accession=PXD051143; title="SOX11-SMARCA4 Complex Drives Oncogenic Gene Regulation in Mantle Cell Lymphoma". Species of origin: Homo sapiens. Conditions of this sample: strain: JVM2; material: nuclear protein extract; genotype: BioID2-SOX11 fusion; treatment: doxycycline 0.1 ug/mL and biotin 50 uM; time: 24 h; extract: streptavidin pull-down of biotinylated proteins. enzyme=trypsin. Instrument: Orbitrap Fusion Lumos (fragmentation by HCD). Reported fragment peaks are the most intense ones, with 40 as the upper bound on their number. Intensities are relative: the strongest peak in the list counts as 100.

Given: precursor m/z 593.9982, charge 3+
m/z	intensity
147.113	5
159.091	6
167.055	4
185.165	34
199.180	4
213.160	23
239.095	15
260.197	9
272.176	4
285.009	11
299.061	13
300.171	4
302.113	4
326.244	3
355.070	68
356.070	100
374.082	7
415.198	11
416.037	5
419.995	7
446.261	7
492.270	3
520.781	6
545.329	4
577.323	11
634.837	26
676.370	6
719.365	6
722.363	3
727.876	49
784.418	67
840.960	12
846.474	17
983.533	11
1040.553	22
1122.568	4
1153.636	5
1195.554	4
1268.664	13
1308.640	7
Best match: VLLWDIGHGLMVGELK
How sure: very high, 99%
Mods: none
Molecular formula: C83H134N20O21S
Theoretical neutral mass: 1778.9753 Da
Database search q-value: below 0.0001
Protein match: Transcription initiation factor TFIID subunit 5 (TAF5, Q15542)
Position in protein: 693-708
Taxon: Homo sapiens
Measured neutral mass: 1778.973 Da
Peak labels: 147.113 [y(1)], 260.197 [y(2)], 446.261 [y(4)], 545.329 [y(5)], 676.370 [y(6)], 846.474 [y(8)], 983.533 [y(9)], 492.270 [y(9)^2+], 1040.553 [y(10)], 520.781 [y(10)^2+], 1153.636 [y(11)], 577.323 [y(11)^2+], 1268.664 [y(12)], 634.837 [y(12)^2+], 727.876 [y(13)^2+], 784.418 [y(14)^2+], 840.960 [y(15)^2+], 213.160 [b(2)], 326.244 [b(3)], 719.365 [y(13)-NH3^2+], 185.165 [a(2)], 272.176 [int LW-CO], 300.171 [int LW], 302.113 [int WD], 415.198 [int LWD], 159.091 [Imm-W]